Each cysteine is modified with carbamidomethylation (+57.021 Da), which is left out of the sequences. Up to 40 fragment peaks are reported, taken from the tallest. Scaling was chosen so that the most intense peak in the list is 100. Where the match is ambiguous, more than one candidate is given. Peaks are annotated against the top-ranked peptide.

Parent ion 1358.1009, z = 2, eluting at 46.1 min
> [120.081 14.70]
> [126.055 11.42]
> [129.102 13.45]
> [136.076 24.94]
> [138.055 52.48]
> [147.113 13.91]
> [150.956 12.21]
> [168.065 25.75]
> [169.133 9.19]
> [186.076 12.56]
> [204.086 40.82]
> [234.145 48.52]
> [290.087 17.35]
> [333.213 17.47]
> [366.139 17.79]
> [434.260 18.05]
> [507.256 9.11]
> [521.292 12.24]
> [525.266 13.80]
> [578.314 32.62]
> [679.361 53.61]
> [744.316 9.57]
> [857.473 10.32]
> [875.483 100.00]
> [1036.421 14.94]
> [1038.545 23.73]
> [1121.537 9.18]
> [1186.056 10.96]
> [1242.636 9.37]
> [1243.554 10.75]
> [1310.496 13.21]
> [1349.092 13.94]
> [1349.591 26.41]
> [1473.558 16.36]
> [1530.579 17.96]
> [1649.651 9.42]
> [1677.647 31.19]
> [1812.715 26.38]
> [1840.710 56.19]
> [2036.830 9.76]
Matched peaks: y1 +K 147.113; y2 +S 234.145; y3 +V 333.213; y4 +T 434.260; y5 +S 521.292; y6 +G 578.314; y7 +T 679.361; y9 +PV 875.483; y10 +Y 1038.545; y12 +GF 1242.636; b6 744.316; b8 +YE 1036.421; b10 +CN 1310.496; b11 +Y 1473.558; b12 +G 1530.579; b13 +F 1677.647; b14 +Y 1840.710; b16 +PV 2036.830; y1-H2O 129.102; y9-H2O 857.473; a13 1649.651; a14 1812.715; parent-H2O^2 1349.092; parent-NH3^2 1349.591; internal FYPV 507.256; immonium F 120.081; immonium Y 136.076
Peptide call: S[Formyl]DDEIRYECNYGFYPVTGSTVSK - 60% / [Formyl]-SDDEIRYECNYGFYPVTGSTVSK - 10%
The site of the modification is ambiguous.
Observed mass: 2714.187 Da

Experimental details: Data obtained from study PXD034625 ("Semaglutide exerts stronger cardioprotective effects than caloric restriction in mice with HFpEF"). Source species: Mus musculus. Enzyme used for proteolysis: trypsin. Fragmentation | HCD.